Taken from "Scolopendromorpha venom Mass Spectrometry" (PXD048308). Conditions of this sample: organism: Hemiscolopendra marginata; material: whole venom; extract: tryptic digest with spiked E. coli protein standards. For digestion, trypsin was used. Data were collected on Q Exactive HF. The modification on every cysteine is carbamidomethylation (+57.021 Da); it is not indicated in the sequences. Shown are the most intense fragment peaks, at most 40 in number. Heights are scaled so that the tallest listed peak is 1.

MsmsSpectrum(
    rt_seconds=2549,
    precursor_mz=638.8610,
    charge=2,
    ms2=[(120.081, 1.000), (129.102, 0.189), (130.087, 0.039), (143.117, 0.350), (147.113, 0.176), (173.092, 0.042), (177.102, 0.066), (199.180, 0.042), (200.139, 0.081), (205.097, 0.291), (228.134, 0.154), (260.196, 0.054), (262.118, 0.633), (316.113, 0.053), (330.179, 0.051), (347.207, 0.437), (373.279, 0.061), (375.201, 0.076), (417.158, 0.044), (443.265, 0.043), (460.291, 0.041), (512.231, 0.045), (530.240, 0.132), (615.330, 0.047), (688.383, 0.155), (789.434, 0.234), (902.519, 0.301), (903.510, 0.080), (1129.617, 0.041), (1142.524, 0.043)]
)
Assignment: FGGILTAEDLIK
Confidence: high, 99%
Modifications: none; Chemical formula: C59H97N13O18; Mass error: -0.0 ppm; Intensity explained: 80%; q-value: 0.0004; Protein: Scol-GGT (A0A646QGC8); Residues: 247-258
Assignments: 120.08: immonium F, 129.10: y1-H2O, 130.09: y1-NH3, 147.11: y1, 173.09: internal TA, 177.10: a2, 205.10: b2, 228.13: internal GGI, 260.20: y2, 262.12: b3, 316.11: internal AED, 347.21: a4, 373.28: y3, 375.20: b4, 417.16: internal TAED, 688.38: y6, 789.43: y7, 902.52: y8